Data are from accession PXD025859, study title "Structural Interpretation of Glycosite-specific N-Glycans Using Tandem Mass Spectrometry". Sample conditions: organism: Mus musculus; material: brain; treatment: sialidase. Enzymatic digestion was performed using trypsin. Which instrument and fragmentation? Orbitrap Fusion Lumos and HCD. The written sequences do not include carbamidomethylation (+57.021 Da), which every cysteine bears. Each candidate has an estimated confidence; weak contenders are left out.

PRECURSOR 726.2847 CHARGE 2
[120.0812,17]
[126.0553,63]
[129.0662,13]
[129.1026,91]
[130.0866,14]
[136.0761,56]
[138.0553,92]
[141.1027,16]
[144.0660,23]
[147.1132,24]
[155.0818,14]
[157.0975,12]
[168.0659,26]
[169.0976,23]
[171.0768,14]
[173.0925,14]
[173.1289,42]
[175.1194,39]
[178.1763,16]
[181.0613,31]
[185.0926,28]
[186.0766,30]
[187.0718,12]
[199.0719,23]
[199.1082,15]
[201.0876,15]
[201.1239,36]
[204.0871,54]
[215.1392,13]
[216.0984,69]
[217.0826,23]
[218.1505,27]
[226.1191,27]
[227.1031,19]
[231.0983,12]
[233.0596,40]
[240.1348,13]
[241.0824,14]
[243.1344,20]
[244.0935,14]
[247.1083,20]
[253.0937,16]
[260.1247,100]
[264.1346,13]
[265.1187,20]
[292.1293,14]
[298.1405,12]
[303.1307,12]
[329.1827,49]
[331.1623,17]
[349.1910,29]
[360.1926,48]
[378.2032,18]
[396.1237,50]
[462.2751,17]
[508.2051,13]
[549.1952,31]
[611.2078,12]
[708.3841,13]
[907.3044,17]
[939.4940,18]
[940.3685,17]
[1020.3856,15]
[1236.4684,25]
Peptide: SQSELDDQHDYD [likely, 80%]
Measured neutral mass: 1450.555 Da
Fragment matches: 136.0761 is imm. Y; 199.0719 is b2-NH3; 216.0984 is b2; 303.1307 is b3; 549.1952 is y4; 907.3044 is y7; 1020.3856 is y8; 1236.4684 is y10